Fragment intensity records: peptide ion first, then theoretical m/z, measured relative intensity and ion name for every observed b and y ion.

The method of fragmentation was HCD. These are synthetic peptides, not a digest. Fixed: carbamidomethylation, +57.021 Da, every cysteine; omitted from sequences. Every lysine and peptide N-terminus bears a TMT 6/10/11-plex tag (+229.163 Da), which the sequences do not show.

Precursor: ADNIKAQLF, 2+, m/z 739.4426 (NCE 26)
301.207	5	b1
416.234	27	b2
500.813	13	b5(2+)
530.277	5	b3
536.332	16	b6(2+)
600.361	69	b7(2+)
643.361	6	b4
656.903	100	b8(2+)
835.524	10	y5
948.608	5	y6
1000.619	3	b5
1062.651	26	y7
1071.656	4	b6
1177.678	8	y8
1199.715	2	b7

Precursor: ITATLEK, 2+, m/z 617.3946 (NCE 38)
343.254	100	b1
376.276	64	y1
444.302	48	b2
505.318	37	y2
515.339	36	b3
616.387	60	b4
618.402	35	y3
719.450	46	y4
729.471	27	b5
790.487	40	y5
858.513	32	b6
891.535	96	y6

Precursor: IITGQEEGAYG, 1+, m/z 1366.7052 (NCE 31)
239.103	2	y2
343.254	98	b1
456.338	100	b2
496.204	1	y5
557.386	65	b3
614.407	39	b4
742.466	74	b5
871.509	89	b6
911.374	2	y9
1000.551	84	b7
1024.458	4	y10
1057.573	78	b8
1128.610	98	b9
1291.673	41	b10

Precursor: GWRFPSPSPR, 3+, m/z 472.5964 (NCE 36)
175.119	36	y1
228.632	8	y4(2+)
272.172	14	y2
287.192	10	b1
315.190	79	b3(2+)
320.674	10	y6(2+)
359.204	9	y3
388.724	13	b4(2+)
394.208	2	y7(2+)
437.250	2	b5(2+)
456.257	66	y4
472.259	25	y8(2+)
473.271	100	b2
480.766	36	b6(2+)
529.293	3	b7(2+)
543.289	35	y5
565.299	4	y9(2+)
572.809	45	b8(2+)
640.341	95	y6
787.410	31	y7
943.511	7	y8
960.525	4	b6

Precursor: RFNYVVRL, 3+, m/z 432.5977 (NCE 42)
132.102	8	y1
193.639	39	b1(2+)
194.139	4	y3(2+)
267.173	6	b2(2+)
288.203	22	y2
324.195	58	b3(2+)
386.271	9	b1
387.271	100	y3
405.727	74	b4(2+)
455.261	64	b5(2+)
455.761	21	y7(2+)
486.340	61	y4
504.795	22	b6(2+)
533.340	16	b2
647.383	10	b3
649.403	22	y5
763.446	8	y6
810.446	21	b4
909.514	8	b5
910.515	16	y7

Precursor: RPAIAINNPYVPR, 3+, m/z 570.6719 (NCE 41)
175.119	44	y1
193.639	4	b1(2+)
272.172	57	y2
277.684	21	b3(2+)
316.182	16	y5(2+)
334.226	21	b4(2+)
369.745	71	b5(2+)
371.240	25	y3
386.271	20	b1
426.287	22	b6(2+)
483.308	70	b7(2+)
534.303	41	y4
540.330	78	b8(2+)
554.361	8	b3
588.856	10	b9(2+)
631.356	100	y5
667.445	15	b4
670.388	5	b10(2+)
738.482	43	b5
745.399	24	y6
851.566	9	b6
859.442	34	y7
965.609	21	b7
972.526	8	y8
1043.563	6	y9
1079.652	16	b8
1324.737	5	y12

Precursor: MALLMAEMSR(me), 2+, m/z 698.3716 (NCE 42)
189.135	100	y1
276.167	12	y2
361.211	59	b1
407.207	32	y3
432.248	77	b2
545.332	87	b3
607.287	10	y5
658.416	93	b4
738.327	15	y6
789.456	42	b5
851.411	18	y7
860.494	19	b6
964.495	13	y8
989.536	21	b7
1035.533	14	y9

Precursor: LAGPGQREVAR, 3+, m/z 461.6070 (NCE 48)
175.119	100	y1
246.156	18	y2
315.688	2	y5(2+)
343.254	55	b1
345.224	26	y3
408.228	1	y7(2+)
414.291	51	b2
455.277	12	b7(2+)
456.754	4	y8(2+)
471.313	95	b3
474.267	19	y4
485.265	5	y9(2+)
519.798	6	b8(2+)
520.783	6	y10(2+)
625.387	7	b5
753.446	2	b6

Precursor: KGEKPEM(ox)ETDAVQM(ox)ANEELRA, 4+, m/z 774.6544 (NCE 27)
359.240	18	y3
539.253	27	y9(2+)
578.662	9	b9(3+)
617.004	55	b10(3+)
617.325	45	y5
640.683	73	b11(3+)
673.706	100	b12(3+)
716.392	91	b13(3+)
731.368	36	y6
765.404	64	b14(3+)
789.083	9	b15(3+)
802.405	45	y7
925.003	18	b10(2+)
949.441	36	y8
960.521	27	b11(2+)
1010.055	36	b12(2+)
1074.085	9	b13(2+)
1077.499	36	y9

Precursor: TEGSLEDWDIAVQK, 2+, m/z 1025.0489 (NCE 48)
331.218	77	b1
376.276	79	y1
460.260	97	b2
504.334	43	y2
517.282	59	b3
603.403	21	y3
604.314	100	b4
674.440	18	y4
717.398	31	b5
787.524	8	y5
846.441	31	b6
961.468	76	b7
1147.547	5	b8
1262.574	38	b9

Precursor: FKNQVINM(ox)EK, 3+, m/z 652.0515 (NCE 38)
367.752	5	b2(2+)
376.276	26	y1
377.239	5	b1
383.702	1	y4(2+)
424.773	10	b3(2+)
488.803	82	b4(2+)
505.318	15	y2
538.337	74	b5(2+)
594.879	36	b6(2+)
651.900	100	b7(2+)
734.497	1	b2
766.397	7	y4
789.458	2	y9(2+)
789.939	2	b9(2+)
848.539	1	b3
879.481	4	y5
976.598	4	b4
978.549	1	y6
1075.666	4	b5
1188.750	2	b6
1302.793	1	b7

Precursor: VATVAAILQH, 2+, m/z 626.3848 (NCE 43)
156.077	57	y1
284.135	2	y2
329.239	15	b1
397.219	2	y3
400.276	15	b2
501.323	32	b3
600.392	46	b4
671.429	93	b5
742.466	100	b6
855.550	20	b7
968.634	3	b8